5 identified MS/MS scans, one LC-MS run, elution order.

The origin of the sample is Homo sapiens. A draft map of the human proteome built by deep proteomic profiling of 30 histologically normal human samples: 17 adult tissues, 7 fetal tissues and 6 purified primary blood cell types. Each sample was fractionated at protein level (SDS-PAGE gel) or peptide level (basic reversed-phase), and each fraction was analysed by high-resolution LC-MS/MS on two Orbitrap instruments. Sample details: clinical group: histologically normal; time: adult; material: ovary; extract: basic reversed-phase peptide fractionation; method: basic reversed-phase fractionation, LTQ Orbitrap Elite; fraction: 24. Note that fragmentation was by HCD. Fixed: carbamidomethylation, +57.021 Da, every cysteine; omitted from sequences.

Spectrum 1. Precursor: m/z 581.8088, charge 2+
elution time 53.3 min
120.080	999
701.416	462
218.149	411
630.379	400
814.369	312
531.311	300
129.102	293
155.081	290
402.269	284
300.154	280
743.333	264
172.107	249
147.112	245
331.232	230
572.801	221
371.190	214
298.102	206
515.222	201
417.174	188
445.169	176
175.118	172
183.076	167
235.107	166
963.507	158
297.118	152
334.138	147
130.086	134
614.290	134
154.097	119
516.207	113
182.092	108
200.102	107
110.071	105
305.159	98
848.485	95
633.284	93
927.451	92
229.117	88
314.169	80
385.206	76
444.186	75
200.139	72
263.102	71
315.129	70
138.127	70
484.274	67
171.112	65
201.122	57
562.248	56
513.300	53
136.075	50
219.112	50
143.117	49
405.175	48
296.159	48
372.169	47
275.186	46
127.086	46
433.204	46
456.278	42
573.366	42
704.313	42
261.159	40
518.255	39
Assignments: 120.08 immonium F | 129.10 y1-H2O | 130.09 y1-NH3 | 143.12 AV-CO internal | 147.11 y1 | 171.11 AV internal | 172.11 a2 | 182.09 b2-H2O | 183.08 b2-NH3 | 200.10 b2 | 200.14 y2-H2O | 201.12 y2-NH3 | 218.15 y2 | 219.11 FA internal | 229.12 VE internal | 235.11 DF-CO internal | 263.10 DF internal | 296.16 EAL-H2O internal | 297.12 b3-H2O | 298.10 b3-NH3 | 300.15 AVE internal | 314.17 EAL internal | 315.13 b3 | 331.23 y3 | 334.14 ADF internal | 371.19 AVEA internal | 385.21 EALA internal | 402.27 y4 | 405.18 ADFA internal | 433.20 DFAV internal | 444.19 b4-H2O | 445.17 b4-NH3 | 513.30 y5-H2O | 515.22 b5-H2O | 516.21 b5-NH3 | 531.31 y5 | 572.80 parent-H2O++ | 614.29 b6-H2O | 630.38 y6 | 701.42 y7 | 743.33 b7-H2O | 814.37 b8-H2O | 848.49 y8 | 927.45 b9-H2O | 963.51 y9
Sequence: QADFAVEALAK - confident, 99%
Calculated mass: 1161.6030 Da | Mass error: +0.1 ppm | Matched intensity: 83%

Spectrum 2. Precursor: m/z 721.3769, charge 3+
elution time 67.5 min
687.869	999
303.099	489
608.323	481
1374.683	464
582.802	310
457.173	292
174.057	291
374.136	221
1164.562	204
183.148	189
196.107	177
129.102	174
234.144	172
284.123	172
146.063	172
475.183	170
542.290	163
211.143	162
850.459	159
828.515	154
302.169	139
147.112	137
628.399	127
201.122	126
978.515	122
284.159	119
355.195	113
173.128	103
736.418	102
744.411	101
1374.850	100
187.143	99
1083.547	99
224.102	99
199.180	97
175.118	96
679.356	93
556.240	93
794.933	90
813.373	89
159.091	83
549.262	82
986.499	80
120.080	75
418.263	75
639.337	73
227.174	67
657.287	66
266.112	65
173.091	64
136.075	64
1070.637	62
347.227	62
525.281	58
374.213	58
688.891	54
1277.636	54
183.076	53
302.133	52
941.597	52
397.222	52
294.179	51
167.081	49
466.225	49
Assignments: 146.06 a1 | 159.09 immonium W | 173.09 AT internal | 173.13 TV-CO internal | 174.06 b1 | 175.12 y1 | 183.15 IP-CO internal | 201.12 TV internal | 211.14 IP internal | 284.12 EAT-H2O internal | 284.16 TVT-H2O internal | 302.13 EAT internal | 302.17 TVT internal | 303.10 b2 | 374.14 b3 | 374.21 y4 | 397.22 PIW internal | 457.17 b4-H2O | 475.18 b4 | 525.28 PIWQ internal | 556.24 b5-H2O | 582.80 y10++ | 608.32 y6 | 657.29 b6-H2O | 679.36 y12-NH3++ | 687.87 y12++ | 736.42 y7 | 744.41 y13++ | 794.93 y14++ | 850.46 y8 | 978.52 y9
Sequence: [Acetyl]-MEATVTIPIWQNKPHGAAR - confident, 99%
Calculated mass: 2161.1102 Da | Mass error: -0.6 ppm | Matched intensity: 62% | Protein match: Mitochondrial fission regulator 1-like (MTFR1L, Q9H019)

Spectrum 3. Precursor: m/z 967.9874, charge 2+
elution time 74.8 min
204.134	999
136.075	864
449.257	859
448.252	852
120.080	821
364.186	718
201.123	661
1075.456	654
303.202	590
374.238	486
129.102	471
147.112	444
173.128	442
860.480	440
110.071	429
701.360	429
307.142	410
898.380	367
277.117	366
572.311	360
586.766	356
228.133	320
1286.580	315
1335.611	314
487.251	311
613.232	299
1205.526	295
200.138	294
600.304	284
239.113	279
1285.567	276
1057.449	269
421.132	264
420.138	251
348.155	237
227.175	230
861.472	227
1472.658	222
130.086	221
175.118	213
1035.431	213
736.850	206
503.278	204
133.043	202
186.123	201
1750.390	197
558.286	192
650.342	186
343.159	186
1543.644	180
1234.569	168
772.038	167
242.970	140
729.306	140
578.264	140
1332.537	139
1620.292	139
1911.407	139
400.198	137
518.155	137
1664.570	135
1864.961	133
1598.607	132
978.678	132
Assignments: 110.07 immonium H | 120.08 immonium F | 129.10 y1-H2O | 130.09 y1-NH3 | 133.04 immonium C(cam) | 136.08 immonium Y | 147.11 y1 | 173.13 a2 | 186.12 y2-H2O | 201.12 b2 | 204.13 y2 | 228.13 AVG internal | 239.11 HT internal | 277.12 FE internal | 303.20 y3 | 348.16 FEA internal | 364.19 b3 | 374.24 y4 | 400.20 YVH internal | 487.25 PLFE internal | 503.28 y5 | 558.29 PLFEA internal | 586.77 b10++ | 600.30 b5 | 650.34 y6 | 701.36 b6 | 736.85 y13++ | 860.48 y8
Sequence: SIYVHTVCDPLFEAVGK - confident, 99%
Calculated mass: 1933.9608 Da | Mass error: -0.3 ppm | Matched intensity: 55% | Protein match: Caveolin-1 (CAV1, Q03135)

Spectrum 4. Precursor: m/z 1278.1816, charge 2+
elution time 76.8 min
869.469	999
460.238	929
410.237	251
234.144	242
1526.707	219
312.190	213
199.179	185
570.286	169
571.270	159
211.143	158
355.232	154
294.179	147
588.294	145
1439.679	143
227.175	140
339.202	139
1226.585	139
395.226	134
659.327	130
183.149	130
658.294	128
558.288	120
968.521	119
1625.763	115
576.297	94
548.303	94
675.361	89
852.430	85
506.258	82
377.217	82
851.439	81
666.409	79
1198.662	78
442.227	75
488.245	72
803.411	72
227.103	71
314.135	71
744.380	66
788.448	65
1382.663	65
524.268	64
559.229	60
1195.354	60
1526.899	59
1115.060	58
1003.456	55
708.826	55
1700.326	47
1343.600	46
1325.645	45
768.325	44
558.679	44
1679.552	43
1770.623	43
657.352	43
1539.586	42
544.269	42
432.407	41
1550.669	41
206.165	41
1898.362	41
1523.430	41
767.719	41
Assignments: 183.15 PL-CO internal | 199.18 a2 | 211.14 PL internal | 227.10 PE internal | 227.18 b2 | 234.14 y2 | 294.18 PLT-H2O internal | 312.19 PLT internal | 314.14 PES internal | 339.20 IQP internal | 355.23 b3 | 410.24 PLAQ internal | 442.23 y4-H2O | 460.24 y4 | 570.29 y5-H2O | 571.27 y5-NH3 | 576.30 PLTTY internal | 588.29 y5 | 659.33 y6 | 666.41 b6 | 869.47 y8
Sequence: LIQPLTTYVSGGVEEVPLAQPESK - probable, 90%
Calculated mass: 2554.3530 Da | Mass error: -1.7 ppm | Matched intensity: 60% | Protein match: Collagen alpha-3(VI) chain (COL6A3, P12111)

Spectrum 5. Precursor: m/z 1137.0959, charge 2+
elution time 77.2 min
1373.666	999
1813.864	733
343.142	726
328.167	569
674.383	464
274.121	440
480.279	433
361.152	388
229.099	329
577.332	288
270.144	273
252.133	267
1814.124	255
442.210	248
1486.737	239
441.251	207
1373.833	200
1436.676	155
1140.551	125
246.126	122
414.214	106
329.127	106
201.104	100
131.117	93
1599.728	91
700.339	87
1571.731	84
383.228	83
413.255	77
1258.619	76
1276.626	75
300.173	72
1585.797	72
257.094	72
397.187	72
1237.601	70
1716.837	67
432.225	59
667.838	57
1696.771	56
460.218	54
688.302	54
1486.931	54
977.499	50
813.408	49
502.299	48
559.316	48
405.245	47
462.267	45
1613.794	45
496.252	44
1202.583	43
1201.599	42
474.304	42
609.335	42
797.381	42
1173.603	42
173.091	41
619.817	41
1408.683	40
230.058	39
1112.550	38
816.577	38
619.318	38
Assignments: 173.09 y2 | 246.13 a2 | 274.12 b2 | 328.17 VPM internal | 343.14 b3-H2O | 361.15 b3 | 383.23 y4 | 405.25 PPPL internal | 432.23 a4 | 441.25 PMVI internal | 442.21 b4-H2O | 460.22 b4 | 462.27 PPPLG internal | 480.28 y5 | 502.30 PPPPL internal | 577.33 y6 | 674.38 y7 | 700.34 PGRPEY internal
Sequence: LCSVPMVIPGRPEYPPPPLGP - probable, 85%
Calculated mass: 2272.1748 Da | Mass error: +1.1 ppm | Matched intensity: 43% | Protein match: Fibrillin-1 (FBN1, P35555)